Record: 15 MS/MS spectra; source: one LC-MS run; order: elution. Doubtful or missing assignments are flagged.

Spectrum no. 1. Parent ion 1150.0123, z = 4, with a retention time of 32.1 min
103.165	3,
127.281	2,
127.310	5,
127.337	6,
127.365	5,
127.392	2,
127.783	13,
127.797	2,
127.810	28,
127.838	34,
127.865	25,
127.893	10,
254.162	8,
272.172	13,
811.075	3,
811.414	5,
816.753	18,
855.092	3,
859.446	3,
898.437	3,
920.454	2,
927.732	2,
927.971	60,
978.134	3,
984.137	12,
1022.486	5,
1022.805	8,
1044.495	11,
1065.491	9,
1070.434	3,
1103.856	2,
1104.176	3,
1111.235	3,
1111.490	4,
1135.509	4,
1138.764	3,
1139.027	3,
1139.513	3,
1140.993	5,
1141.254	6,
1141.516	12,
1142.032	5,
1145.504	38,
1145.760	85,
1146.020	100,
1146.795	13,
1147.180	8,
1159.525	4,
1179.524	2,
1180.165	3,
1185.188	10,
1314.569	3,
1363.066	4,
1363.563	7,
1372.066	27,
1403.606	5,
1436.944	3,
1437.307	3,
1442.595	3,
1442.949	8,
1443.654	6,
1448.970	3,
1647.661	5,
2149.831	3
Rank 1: RPSHGKHEDDEDEDEEEDQPRPDHPPQRP(ox)SRPEQQEPR - less likely, 10%; alternatively RPSHGKHEDDEDEDEEEDQPRPDHPPQRPSRP(ox)EQQEPR - less likely, 10%; alternatively RPSHGKHEDDEDEDEEEDQPRPDHP(ox)PQRPSRPEQQEPR - less likely, 10%; alternatively RPSHGKHEDDEDEDEEEDQPRPDHPP(ox)QRPSRPEQQEPR - less likely, 10%
These differ only in where the modification sits.
Neutral mass: 4596.020 Da
Annotation (first sequence): b2 = 254.162, y2 = 272.172, y20 3+ = 816.753, y21 3+ = 855.092, y14 2+ = 859.446, y15 2+ = 927.971, y24 3+ = 984.137, y25 3+ = 1022.486, b9 = 1044.495, y26 3+ = 1065.491, b10-H2O = 1141.516, prec-H2O 4+ = 1145.504, prec-NH3 4+ = 1145.760, prec-NH3 4+ isotope = 1146.020, b10 = 1159.525, y29 3+ = 1185.188, b22 2+ = 1314.569, b23-H2O 2+ = 1363.066, b23-NH3 2+ = 1363.563, b23 2+ = 1372.066, b12 = 1403.606, b14 = 1647.661, b18 = 2149.831

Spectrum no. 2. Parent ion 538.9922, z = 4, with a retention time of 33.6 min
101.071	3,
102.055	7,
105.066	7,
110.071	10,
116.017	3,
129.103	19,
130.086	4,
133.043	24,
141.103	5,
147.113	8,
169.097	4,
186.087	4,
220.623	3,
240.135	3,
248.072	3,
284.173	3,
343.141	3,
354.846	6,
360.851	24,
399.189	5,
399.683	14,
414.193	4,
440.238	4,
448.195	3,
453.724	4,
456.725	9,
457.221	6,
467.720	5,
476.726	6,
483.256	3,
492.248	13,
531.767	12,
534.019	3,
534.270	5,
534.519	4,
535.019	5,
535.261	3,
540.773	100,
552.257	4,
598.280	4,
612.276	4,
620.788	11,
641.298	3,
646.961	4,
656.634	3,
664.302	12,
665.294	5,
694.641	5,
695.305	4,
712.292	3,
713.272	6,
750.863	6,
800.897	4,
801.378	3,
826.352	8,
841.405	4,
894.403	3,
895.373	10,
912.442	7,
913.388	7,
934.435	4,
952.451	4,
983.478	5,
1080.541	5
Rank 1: ANTHQ(deam)C(cam)LSC(cam)PAASRPGC(cam)HK - about even, 60%; alternatively AN(deam)THQC(cam)LSC(cam)PAASRPGC(cam)HK - less likely, 35%
These differ only in where the modification sits.
Neutral mass: 2151.940 Da
Annotation (first sequence): imm H = 110.071, y1-H2O = 129.103, y1-NH3 = 130.086, imm C(cam) = 133.043, int. PA-CO = 141.103, y1 = 147.113, int. PA = 169.097, b2 = 186.087, int. PAA = 240.135, int. SC(cam) = 248.072, y2 = 284.173, y10 3+ = 360.851, y11 3+ = 414.193, b8-H2O 2+ = 448.195, y8 2+ = 456.725, y9 2+ = 492.248, y10-H2O 2+ = 531.767, y10 2+ = 540.773, y5 = 598.280, y11-NH3 2+ = 612.276, y11 2+ = 620.788, y17 3+ = 656.634, y12 2+ = 664.302, y18 3+ = 694.641, b6 = 713.272, b7 = 826.352, y7 = 841.405, b8-H2O = 895.373, y8 = 912.442, b8 = 913.388, y9 = 983.478, y10 = 1080.541

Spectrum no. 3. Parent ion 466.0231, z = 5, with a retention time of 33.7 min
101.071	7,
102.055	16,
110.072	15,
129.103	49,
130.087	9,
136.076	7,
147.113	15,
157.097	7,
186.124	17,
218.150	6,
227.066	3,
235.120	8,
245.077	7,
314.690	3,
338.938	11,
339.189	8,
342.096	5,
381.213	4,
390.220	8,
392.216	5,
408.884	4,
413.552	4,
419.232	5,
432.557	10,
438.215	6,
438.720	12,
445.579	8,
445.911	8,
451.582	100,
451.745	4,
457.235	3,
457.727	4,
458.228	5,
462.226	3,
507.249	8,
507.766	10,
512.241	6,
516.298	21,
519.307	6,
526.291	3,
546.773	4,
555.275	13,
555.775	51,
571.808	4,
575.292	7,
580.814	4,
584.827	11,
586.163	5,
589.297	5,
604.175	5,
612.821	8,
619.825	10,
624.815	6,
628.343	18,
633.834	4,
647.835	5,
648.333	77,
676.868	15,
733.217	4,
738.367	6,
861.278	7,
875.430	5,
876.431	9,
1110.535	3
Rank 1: EDDEDEQIPSHPPRRPSHGK - highly likely, 90%
PTMs: none | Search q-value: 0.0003 | Neutral mass: 2325.079 Da
Annotation: imm Q = 101.071, a1 = 102.055, imm H = 110.072, y1-H2O = 129.103, y1-NH3 = 130.087, y1 = 147.113, y2-H2O = 186.124, b2-H2O = 227.066, b2 = 245.077, b3-H2O = 342.096, y10 3+ = 390.220, y11 3+ = 419.232, y12 3+ = 451.582, y9 2+ = 516.298, y10 2+ = 584.827, b5-H2O = 586.163, b5 = 604.175, y11-NH3 2+ = 619.825, y11 2+ = 628.343, y12 2+ = 676.868, b6 = 733.217, b7 = 861.278

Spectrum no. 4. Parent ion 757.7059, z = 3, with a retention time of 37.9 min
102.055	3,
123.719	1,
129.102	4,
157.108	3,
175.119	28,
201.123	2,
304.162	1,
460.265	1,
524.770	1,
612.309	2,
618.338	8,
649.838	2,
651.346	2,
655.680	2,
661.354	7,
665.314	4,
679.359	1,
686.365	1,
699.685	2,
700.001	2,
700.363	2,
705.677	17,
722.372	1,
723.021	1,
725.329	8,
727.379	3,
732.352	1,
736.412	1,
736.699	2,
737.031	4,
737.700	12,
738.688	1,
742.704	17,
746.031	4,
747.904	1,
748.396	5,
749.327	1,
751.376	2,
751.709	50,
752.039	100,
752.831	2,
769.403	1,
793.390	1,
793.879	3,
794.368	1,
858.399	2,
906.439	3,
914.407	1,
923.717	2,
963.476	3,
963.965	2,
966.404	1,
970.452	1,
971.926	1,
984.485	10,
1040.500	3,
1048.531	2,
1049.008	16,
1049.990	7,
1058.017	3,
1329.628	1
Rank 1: C(cam)EEGQIPRPRPQHPERER - about even, 50%
Neutral mass: 2270.096 Da
Annotation: imm E = 102.055, y1-H2O = 157.108, y1 = 175.119, y2 = 304.162, y3 = 460.265, y8 2+ = 524.770, b10 2+ = 612.309, y15 3+ = 618.338, y10 2+ = 651.346, y16 3+ = 661.354, y5 = 686.365, prec-H2O 3+ = 751.709, prec-NH3 3+ = 752.039, y12-NH3 2+ = 769.403, b13 2+ = 793.390, b15 2+ = 906.439, b8 = 970.452, b16 2+ = 984.485, b17-NH3 2+ = 1040.500, y8 = 1048.531, b17 2+ = 1049.008

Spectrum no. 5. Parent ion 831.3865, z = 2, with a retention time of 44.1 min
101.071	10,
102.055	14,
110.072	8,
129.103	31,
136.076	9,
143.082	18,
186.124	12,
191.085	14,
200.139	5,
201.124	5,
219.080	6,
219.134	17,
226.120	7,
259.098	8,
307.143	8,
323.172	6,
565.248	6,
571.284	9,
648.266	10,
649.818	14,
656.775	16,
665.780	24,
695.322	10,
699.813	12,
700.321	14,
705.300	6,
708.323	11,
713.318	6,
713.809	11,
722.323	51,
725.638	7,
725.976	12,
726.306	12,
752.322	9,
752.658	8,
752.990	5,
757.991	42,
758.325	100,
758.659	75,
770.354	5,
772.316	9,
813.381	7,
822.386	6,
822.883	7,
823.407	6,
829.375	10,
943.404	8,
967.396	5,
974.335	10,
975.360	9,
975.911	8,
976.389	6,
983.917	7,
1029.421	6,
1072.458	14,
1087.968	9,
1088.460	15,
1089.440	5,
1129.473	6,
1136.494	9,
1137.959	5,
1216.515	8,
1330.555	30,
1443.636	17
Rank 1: GKQQEEENEGSNILS - almost certain, 99%
PTMs: none | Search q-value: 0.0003 | Neutral mass: 1660.758 Da
Annotation: imm Q = 101.071, imm E = 102.055, b2 = 186.124, y2-H2O = 201.124, y2 = 219.134, b10 2+ = 565.248, b5 = 571.284, b12-H2O 2+ = 656.775, b12 2+ = 665.780, b6 = 700.321, b13-H2O 2+ = 713.318, b13-NH3 2+ = 713.809, b13 2+ = 722.323, b14-NH3 2+ = 770.354, prec-H2O 2+ = 822.386, prec-H2O 2+ isotope = 822.883, b7 = 829.375, b8 = 943.404, b9 = 1072.458, b10 = 1129.473, b11 = 1216.515, b12 = 1330.555, b13 = 1443.636

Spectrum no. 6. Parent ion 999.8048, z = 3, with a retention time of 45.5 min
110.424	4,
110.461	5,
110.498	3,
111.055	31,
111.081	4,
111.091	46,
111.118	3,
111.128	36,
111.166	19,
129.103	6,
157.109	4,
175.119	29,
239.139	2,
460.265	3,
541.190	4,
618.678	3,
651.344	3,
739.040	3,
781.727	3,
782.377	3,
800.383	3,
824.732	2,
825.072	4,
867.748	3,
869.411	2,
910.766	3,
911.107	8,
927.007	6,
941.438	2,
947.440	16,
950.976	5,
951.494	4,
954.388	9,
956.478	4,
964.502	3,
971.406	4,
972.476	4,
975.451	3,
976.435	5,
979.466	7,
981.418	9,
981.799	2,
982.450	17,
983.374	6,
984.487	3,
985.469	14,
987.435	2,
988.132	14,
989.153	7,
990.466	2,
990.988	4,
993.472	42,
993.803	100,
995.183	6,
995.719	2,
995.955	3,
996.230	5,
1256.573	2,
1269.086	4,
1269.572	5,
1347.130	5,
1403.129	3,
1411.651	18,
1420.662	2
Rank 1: none found
Neutral mass: 2996.393 Da

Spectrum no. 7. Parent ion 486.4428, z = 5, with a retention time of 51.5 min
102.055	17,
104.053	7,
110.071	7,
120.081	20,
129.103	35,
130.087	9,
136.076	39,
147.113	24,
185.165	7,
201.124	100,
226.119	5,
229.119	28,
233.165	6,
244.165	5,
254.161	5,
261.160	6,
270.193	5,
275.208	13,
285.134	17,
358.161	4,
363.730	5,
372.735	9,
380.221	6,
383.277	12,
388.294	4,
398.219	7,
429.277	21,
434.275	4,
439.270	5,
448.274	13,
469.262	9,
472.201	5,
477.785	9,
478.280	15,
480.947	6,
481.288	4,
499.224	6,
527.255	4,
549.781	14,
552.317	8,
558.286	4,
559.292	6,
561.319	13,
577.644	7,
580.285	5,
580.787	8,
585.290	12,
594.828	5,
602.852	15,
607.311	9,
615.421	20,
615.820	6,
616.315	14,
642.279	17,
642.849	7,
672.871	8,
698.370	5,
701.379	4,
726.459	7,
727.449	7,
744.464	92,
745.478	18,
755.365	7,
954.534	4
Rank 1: RLLPEKGTPEYEEMIN(deam)NHEK - more likely than not, 80%; alternatively RLLPEKGTPEYEEMINN(deam)HEK - less likely, 5%
These differ only in where the modification sits.
Neutral mass: 2427.178 Da
Annotation (first sequence): imm E = 102.055, imm M = 104.053, imm H = 110.071, y1-H2O = 129.103, y1-NH3 = 130.087, imm Y = 136.076, y1 = 147.113, b2 = 270.193, b3 = 383.277, b8-H2O 2+ = 439.270, b8 2+ = 448.274, y8-H2O 2+ = 499.224, y4 = 527.255, b10-H2O 2+ = 552.317, b10 2+ = 561.319, y5 = 642.279, b11 2+ = 642.849, b12-H2O 2+ = 698.370, y6 = 755.365

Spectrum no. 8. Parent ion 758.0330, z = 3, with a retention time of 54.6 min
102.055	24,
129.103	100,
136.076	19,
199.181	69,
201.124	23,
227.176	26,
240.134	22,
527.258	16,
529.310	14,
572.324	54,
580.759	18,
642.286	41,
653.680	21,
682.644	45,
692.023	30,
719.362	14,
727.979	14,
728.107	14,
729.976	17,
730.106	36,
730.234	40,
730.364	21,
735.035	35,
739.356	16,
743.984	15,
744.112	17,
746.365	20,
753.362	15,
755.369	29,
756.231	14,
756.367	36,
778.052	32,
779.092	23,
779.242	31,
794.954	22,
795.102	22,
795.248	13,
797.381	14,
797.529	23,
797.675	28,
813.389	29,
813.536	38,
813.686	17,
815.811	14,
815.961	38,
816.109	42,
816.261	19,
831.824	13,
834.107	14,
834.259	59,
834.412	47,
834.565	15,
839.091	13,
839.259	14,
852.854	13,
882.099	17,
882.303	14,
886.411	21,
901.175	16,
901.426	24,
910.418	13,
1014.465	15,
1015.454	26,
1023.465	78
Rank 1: LLPEKGTPEYEEMIN(deam)NHEK - highly likely, 85%
PTMs: deamidation on N15 | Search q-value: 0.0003 | Neutral mass: 2271.077 Da
Annotation: imm E = 102.055, y1-H2O = 129.103, imm Y = 136.076, a2 = 199.181, b2 = 227.176, y4 = 527.258, y5 = 642.286, y17 3+ = 682.644, y6 = 755.369, y7 = 886.411, y15 2+ = 910.418, y17-H2O 2+ = 1014.465, y8 = 1015.454, y17 2+ = 1023.465

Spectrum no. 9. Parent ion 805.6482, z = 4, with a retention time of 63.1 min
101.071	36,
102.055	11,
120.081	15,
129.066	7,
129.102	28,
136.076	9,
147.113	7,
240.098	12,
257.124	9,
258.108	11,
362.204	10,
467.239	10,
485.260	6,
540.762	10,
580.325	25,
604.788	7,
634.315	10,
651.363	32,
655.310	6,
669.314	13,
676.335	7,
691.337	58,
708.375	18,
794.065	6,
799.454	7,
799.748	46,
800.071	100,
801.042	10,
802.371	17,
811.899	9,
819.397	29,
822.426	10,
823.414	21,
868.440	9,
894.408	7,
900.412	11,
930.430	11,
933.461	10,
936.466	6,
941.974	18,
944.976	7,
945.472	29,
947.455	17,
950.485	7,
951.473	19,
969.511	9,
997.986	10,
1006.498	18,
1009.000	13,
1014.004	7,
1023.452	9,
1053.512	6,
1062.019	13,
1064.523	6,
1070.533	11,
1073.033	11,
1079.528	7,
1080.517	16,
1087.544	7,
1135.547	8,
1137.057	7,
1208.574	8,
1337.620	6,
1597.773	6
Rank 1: RFYLAGN(deam)QEQEFLKYQQQQQGGSQSQK - more likely than not, 80%; alternatively RFYLAGNQ(deam)EQEFLKYQQQQQGGSQSQK - less likely, 15%
These differ only in where the modification sits.
Neutral mass: 3218.564 Da
Annotation (first sequence): imm Q = 101.071, imm E = 102.055, imm F = 120.081, int. AG = 129.066, y1-H2O = 129.102, imm Y = 136.076, y1 = 147.113, int. QE-H2O = 240.098, int. QQ = 257.124, int. QE = 258.108, y3 = 362.204, b3 = 467.239, b9 2+ = 540.762, b4 = 580.325, b10 2+ = 604.788, y6 = 634.315, b5 = 651.363, b11 2+ = 669.314, y7 = 691.337, b6 = 708.375, y8-NH3 = 802.371, y14 2+ = 811.899, y8 = 819.397, b7 = 823.414, y15 2+ = 868.440, y9-NH3 = 930.430, b8-H2O = 933.461, b15-NH3 2+ = 936.466, y16 2+ = 941.974, b15 2+ = 944.976, y9 = 947.455, b8 = 951.473, y17-NH3 2+ = 997.986, y17 2+ = 1006.498, b16 2+ = 1009.000, y18-NH3 2+ = 1062.019, b17-NH3 2+ = 1064.523, y18 2+ = 1070.533, b17 2+ = 1073.033, b9 = 1080.517, b18 2+ = 1137.057, b10 = 1208.574, b11 = 1337.620, b13 = 1597.773

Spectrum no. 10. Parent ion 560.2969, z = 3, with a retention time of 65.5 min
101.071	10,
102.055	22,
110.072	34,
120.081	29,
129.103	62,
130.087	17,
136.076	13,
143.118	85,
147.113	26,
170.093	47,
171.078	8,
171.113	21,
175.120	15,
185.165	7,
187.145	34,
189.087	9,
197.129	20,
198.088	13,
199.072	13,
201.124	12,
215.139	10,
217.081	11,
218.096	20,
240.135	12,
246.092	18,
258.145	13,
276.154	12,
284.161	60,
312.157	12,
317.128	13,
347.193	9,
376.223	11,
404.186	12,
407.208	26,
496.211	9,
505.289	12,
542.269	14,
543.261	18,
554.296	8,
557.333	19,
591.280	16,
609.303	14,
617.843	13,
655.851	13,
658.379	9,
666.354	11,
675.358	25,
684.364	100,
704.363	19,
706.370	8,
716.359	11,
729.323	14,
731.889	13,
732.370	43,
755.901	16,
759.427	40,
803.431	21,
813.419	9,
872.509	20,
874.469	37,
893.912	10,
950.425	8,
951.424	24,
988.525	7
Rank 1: unknown
Neutral mass: 1677.869 Da

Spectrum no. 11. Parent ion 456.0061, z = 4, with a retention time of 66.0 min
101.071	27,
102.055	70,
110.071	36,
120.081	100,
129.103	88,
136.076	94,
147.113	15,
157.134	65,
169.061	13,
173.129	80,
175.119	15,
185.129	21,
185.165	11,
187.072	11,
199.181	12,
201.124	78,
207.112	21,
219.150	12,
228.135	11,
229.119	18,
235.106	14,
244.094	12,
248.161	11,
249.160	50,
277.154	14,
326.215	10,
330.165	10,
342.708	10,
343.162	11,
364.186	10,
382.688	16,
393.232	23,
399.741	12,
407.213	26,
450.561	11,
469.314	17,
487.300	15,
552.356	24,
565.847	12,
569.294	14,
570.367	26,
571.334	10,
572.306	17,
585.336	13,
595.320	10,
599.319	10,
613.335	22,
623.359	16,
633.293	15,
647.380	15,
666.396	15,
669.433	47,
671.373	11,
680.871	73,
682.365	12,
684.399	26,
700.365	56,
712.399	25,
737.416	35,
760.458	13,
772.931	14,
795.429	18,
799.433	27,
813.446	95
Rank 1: LYALDDELKLGN(deam)KVTK - highly likely, 95%
PTMs: deamidation on N12 | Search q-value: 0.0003 | Neutral mass: 1819.995 Da
Annotation: imm E = 102.055, y1-H2O = 129.103, imm Y = 136.076, y1 = 147.113, y2 = 248.161, a2 = 249.160, b2 = 277.154, y10 2+ = 565.847, y11 2+ = 623.359, y6 = 647.380, y12 2+ = 680.871, y13 2+ = 737.416, y7 = 760.458, y14 2+ = 772.931

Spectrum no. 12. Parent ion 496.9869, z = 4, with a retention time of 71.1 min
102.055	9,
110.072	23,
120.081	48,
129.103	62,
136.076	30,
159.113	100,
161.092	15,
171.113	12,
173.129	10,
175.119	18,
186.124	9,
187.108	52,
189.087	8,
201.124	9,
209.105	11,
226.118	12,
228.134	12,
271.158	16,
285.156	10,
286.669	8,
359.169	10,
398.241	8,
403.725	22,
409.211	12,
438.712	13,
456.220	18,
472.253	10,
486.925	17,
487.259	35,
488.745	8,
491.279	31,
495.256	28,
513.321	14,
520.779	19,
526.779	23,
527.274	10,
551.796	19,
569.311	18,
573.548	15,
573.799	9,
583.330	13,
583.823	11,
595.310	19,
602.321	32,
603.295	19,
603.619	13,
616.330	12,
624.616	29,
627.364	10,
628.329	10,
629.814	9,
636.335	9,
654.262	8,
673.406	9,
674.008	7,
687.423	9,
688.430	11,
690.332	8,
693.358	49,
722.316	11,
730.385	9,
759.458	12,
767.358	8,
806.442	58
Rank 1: none found
Neutral mass: 1983.918 Da

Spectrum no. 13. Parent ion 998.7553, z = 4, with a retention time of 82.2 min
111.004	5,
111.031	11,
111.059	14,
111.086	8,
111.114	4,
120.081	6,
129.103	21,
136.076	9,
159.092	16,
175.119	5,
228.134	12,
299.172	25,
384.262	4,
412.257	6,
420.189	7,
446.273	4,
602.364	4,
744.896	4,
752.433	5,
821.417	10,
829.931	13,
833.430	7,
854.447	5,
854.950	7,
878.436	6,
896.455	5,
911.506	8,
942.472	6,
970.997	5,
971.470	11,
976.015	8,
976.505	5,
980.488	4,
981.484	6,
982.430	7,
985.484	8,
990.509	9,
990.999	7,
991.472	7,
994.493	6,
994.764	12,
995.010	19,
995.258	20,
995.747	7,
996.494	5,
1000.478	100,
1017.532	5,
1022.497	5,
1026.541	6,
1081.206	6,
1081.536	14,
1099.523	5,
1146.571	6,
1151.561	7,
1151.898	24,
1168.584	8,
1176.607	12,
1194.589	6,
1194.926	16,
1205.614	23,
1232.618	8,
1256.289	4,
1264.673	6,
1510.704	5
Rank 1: unassigned
Neutral mass: 3990.992 Da

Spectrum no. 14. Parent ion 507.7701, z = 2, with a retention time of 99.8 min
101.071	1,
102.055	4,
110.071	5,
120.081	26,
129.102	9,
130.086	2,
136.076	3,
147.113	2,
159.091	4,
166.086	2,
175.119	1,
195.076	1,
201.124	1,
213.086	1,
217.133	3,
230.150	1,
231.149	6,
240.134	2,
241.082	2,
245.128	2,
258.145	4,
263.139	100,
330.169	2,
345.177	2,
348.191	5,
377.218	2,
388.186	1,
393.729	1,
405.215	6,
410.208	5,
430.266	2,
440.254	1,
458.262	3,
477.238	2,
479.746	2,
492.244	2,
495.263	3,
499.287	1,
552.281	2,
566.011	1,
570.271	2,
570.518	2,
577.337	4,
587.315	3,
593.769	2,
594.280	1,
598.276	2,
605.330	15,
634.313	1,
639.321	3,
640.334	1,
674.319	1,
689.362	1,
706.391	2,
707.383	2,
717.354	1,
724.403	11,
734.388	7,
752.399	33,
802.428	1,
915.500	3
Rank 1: KESLFFPF - almost certain, 99%
PTMs: none | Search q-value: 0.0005 | Neutral mass: 1013.526 Da
Annotation: imm E = 102.055, imm F = 120.081, y1 = 166.086, int. SL = 201.124, a2 = 230.150, b2-H2O = 240.134, y2-H2O = 245.128, b2 = 258.145, y2 = 263.139, b3 = 345.177, int. SLF = 348.191, y3 = 410.208, a4 = 430.266, b4-H2O = 440.254, b4 = 458.262, int. ESLF = 477.238, int. SLFF = 495.263, a5 = 577.337, b5-H2O = 587.315, b5 = 605.330, a6 = 724.403, b6-H2O = 734.388, b6 = 752.399

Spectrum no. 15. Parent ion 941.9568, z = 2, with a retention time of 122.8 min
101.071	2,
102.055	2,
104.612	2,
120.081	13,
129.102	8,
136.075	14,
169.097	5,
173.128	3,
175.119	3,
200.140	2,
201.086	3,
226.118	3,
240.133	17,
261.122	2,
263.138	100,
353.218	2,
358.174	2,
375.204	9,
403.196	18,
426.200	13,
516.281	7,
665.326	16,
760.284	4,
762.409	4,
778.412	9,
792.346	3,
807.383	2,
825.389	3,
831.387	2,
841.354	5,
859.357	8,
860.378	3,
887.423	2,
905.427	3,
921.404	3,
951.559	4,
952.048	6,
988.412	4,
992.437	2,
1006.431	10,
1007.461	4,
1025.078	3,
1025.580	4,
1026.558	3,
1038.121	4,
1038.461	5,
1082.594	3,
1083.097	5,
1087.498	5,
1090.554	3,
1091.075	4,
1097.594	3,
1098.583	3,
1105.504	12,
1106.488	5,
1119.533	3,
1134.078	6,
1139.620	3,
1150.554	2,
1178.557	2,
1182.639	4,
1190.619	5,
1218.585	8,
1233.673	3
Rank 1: AELSEDDVFVIPAAYPF - almost certain, 99%
PTMs: none | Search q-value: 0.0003 | Neutral mass: 1881.899 Da
Annotation: imm E = 102.055, imm F = 120.081, imm Y = 136.075, int. PA = 169.097, b2 = 201.086, int. PAA = 240.133, int. YP = 261.122, y2 = 263.138, int. IPAA = 353.218, int. PAAY = 403.196, y3 = 426.200, y6 = 665.326, y7 = 778.412, b8-H2O = 841.354, b8 = 859.357, b9-H2O = 988.412, b9 = 1006.431, b10-H2O = 1087.498, b10 = 1105.504, b11 = 1218.585

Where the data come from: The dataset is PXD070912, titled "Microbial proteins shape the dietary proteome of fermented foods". Cleavage enzyme: trypsin. The instrument in this experiment was Orbitrap Exploris 480; ions were fragmented by HCD.